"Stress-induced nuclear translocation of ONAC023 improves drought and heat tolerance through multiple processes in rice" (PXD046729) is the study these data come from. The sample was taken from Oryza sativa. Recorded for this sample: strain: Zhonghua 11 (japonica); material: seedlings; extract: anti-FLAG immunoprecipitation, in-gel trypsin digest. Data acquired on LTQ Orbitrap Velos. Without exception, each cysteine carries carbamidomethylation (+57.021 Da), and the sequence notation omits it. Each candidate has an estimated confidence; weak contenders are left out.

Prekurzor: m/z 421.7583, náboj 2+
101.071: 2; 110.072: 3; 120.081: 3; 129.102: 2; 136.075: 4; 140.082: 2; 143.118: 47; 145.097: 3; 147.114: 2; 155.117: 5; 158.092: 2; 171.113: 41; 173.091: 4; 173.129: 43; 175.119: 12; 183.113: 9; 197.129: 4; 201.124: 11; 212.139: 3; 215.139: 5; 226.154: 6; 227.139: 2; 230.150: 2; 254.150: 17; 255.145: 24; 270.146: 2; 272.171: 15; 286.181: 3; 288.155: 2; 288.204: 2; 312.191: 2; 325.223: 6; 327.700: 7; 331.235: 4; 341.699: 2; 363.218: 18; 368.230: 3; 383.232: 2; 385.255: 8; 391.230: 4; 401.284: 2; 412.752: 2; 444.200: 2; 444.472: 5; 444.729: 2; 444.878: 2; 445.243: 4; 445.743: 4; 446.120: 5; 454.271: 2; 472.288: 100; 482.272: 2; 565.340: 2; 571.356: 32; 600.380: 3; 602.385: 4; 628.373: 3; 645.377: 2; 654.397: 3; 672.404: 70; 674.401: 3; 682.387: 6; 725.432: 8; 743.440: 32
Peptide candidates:
1) VTK[+42.0106]SLPR [secure]
PTMs: acetylation on K3
Formula: C37H67N11O11
Theoretical neutral mass: 841.5022 Da
Precursor mass error: -0.1 ppm
Share of listed intensity explained: 53%
Backbone bonds with an ion: 6 of 6
Peaks accounted for:
175.119: y1
272.171: y2
385.255: y3
472.288: y4
743.440: y6
201.124: b2
158.092: y1-NH3
255.145: y2-NH3
368.230: y3-NH3
454.271: y4-H2O
725.432: y6-H2O
363.218: y6-H2O²⁺
183.113: b2-H2O
173.129: a2
412.752: p-H2O²⁺
143.118: immonium K(ac)